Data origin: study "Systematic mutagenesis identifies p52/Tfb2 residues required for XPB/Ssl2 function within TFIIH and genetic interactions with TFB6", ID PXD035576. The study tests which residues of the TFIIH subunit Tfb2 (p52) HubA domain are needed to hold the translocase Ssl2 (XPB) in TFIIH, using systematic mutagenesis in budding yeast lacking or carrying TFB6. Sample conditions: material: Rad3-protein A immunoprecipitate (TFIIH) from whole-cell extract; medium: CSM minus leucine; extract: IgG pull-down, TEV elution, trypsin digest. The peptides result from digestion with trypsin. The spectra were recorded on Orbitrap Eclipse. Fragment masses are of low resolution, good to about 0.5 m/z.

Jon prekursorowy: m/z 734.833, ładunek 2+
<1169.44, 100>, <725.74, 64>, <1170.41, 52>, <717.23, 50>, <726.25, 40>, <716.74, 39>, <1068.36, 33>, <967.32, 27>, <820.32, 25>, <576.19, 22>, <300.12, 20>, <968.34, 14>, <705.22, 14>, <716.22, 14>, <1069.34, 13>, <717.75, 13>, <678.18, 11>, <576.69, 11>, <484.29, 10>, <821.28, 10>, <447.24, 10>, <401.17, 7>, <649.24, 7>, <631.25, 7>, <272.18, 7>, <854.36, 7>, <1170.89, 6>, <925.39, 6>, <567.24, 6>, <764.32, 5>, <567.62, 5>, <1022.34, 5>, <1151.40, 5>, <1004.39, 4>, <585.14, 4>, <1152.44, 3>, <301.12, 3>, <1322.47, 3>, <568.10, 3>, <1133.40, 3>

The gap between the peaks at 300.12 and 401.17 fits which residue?
Observed difference: 101.05. Matching residue: threonine (T). Residue mass: 101.05.

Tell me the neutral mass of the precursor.
1467.651 Da. Working: subtract the proton mass 1.00728 from the m/z, then multiply by 2.

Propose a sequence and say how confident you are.
1. LWTTFDEEGNEK (0.99)

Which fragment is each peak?
ion	m/z
y4+	447.24
y5+	576.19
y6+	705.22
y7+	820.32
y8+	967.32
y9+	1068.36
y10+	1169.44
y10++	585.14
y11++	678.18
b2+	300.12
b3+	401.17
b5+	649.24
b6+	764.32
b8+	1022.34
b11+	1322.47
y10-H2O+	1151.40
b5-H2O+	631.25
b8-H2O+	1004.39
a2+	272.18
b4-H2O+ or y8++	484.29
y10-H2O++ or y10-NH3++	576.69
parent-H2O++	725.74
y7+ isotope	821.28
y8+ isotope	968.34
y9+ isotope	1069.34
y10+ isotope	1170.41

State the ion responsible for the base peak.
m/z 1169.44 is due to y10+, that is, the last 10 residues (TTFDEEGNEK), charge 1+.

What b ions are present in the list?
b2, b3, b5, b6, b8 and b11.

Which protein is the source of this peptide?
General transcription and DNA repair factor IIH subunit TFB4 (TFB4, Q12004), residues 36 to 47.